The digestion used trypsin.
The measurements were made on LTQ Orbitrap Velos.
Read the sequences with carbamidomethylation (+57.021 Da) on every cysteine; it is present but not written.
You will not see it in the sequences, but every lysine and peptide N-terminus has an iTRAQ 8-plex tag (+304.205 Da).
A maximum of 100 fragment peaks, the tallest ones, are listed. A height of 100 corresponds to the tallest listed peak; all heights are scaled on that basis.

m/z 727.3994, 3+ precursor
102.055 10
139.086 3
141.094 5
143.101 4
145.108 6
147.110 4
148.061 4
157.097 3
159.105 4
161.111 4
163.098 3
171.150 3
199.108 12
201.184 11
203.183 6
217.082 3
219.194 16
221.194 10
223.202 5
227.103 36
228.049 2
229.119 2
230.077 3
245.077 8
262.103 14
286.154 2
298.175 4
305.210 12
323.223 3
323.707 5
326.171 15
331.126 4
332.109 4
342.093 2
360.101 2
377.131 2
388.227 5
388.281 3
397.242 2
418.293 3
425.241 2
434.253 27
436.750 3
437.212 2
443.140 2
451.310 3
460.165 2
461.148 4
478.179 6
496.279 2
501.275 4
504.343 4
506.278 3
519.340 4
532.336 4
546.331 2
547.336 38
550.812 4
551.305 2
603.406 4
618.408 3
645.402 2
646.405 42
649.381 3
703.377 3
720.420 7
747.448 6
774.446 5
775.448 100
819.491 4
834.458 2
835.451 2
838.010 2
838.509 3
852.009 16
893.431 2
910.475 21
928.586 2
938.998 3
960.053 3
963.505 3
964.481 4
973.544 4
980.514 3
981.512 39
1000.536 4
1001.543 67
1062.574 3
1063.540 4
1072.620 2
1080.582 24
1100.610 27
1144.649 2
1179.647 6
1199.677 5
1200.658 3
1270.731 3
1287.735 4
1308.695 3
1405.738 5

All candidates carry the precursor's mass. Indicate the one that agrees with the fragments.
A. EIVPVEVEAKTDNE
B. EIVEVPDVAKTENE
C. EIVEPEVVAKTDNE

Candidate C.

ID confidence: 0.99
Assigned peaks:
775.448 b4
1001.543 b6
646.405 b3
981.512 y6
547.336 b2
227.103 internal EP
434.253 b1
1100.610 b7
1080.582 y7
910.475 y5
852.009 b10^2+
326.171 internal VEP
262.103 y2
199.108 internal EP-CO
305.210 tag ion
102.055 imm. E
245.077 y2-NH3
720.420 internal AKTD
478.179 y4
1179.647 y8
747.448 a4
1405.738 y10
1199.677 b8
973.544 a6
504.343 internal AK
964.481 y6-NH3
148.061 y1
1063.540 y7-NH3
461.148 y4-NH3
519.340 a2
331.126 internal TDN
963.505 y6-H2O
217.082 internal TD
703.377 y10^2+
960.053 b12^2+
1270.731 b9
618.408 a3
230.077 internal DN
1308.695 y9
649.381 internal KTD
1062.574 y7-H2O
229.119 internal VE
1072.620 a7
425.241 internal PEVV
377.131 y3
460.165 y4-H2O
360.101 y3-NH3
496.279 internal PEVVA